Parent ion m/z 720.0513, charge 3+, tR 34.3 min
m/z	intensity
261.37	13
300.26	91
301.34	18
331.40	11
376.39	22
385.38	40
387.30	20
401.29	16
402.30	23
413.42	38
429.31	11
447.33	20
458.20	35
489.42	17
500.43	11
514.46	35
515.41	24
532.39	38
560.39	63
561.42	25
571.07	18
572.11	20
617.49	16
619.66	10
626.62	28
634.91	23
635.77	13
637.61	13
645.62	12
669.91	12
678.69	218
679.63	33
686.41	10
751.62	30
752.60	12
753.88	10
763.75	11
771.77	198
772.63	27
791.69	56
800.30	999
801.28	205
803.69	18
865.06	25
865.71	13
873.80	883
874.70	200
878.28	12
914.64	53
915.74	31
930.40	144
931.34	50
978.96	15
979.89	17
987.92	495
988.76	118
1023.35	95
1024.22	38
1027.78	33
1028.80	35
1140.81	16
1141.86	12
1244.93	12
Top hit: LADLFGWSQLIYNHITTR[Label:13C(6)15N(4)]
Assignment confidence: 0.99
Chemical formula: C94[13C]6H150N22[15N]4O27 | Calculated monoisotopic mass: 2157.1246 Da | Precursor mass error: +3.4 ppm | Share of listed intensity explained: 74% | Backbone bonds with an ion: 12 of 17 | Protein: Alpha-adducin (Add1, Q9QYC0) | Position in protein: 155-172 | Taxon: Mus musculus | Neutral mass: 2157.132 Da | Order not shown by the fragments: A2-D3, N13-I15, T16-R18
Peaks accounted for: {"300.26": "b3+", "376.39": "y6++", "385.38": "a4+", "387.30": "y3+", "413.42": "b4+", "514.46": "y8++", "560.39": "b5+", "561.42": "b5+ M+1", "634.91": "y10++", "678.69": "y11++", "751.62": "y6+", "752.60": "y6+ M+1", "771.77": "y12++", "800.30": "y13++", "873.80": "y14++", "914.64": "y7+", "915.74": "y7+ M+1", "930.40": "y15++", "987.92": "y16++ or b17++", "1023.35": "y17++", "1027.78": "y8+", "1140.81": "y9+", "1141.86": "y9+ M+1"}

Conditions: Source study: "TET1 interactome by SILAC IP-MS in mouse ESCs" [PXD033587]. organism=Mus musculus. Sample conditions: material: embryonic stem cells; silac mix: empty vector IP (light) vs Tet1 FLAG IP (heavy). The proteins had been digested by trypsin. These are CID spectra acquired on LTQ Orbitrap Velos. MS2 resolution: low (0.5 m/z tolerance).